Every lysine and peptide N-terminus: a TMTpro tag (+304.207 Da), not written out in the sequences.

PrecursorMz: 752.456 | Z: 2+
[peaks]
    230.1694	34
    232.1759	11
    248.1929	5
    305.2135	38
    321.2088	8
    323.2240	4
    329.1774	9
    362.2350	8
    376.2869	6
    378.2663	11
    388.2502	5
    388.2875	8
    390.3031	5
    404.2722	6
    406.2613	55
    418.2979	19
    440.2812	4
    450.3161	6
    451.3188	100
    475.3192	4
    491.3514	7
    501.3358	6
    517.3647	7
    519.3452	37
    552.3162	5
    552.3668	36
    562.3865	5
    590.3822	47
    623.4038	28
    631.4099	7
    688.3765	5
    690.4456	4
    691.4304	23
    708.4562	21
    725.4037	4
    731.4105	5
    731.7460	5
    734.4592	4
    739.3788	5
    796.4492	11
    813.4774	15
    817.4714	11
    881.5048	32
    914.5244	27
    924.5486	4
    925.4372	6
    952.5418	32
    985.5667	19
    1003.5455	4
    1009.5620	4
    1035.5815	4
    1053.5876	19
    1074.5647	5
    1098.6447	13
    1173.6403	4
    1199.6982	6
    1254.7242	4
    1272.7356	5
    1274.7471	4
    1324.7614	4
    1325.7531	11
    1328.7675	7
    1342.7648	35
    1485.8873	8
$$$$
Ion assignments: 451.3188 y1 +K, 552.3668 y2 +T, 623.4038 y3 +A, 813.4774 y4 +W(kyn), 914.5244 y5 +T, 985.5667 y6 +A, 1098.6447 y7 +L, 406.2613 b1 +T, 519.3452 b2 +L, 590.3822 b3 +A, 691.4304 b4 +T, 881.5048 b5 +W(kyn), 952.5418 b6 +A, 1053.5876 b7 +T, 796.4492 y4-NH3, 501.3358 b2-H2O, 1035.5815 b7-H2O, 378.2663 a1, 491.3514 a2, 562.3865 a3, 924.5486 a6, 305.2135 tag ion
Candidates:
#1 TLATW(kyn)ATK: 0.90
Formula: C56[13C]14H116N12[15N]4O19
Intensity explained: 63%
Bond coverage: 7 of 7
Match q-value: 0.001

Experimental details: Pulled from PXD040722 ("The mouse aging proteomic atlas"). This sample is of Mus musculus origin. The sample: strain: C57BL/6J; genotype: wild type; mixed in run: ages 6, 15, 24 and 30 months. Protease for the digest: trypsin. The peptides were measured on Orbitrap Fusion Lumos.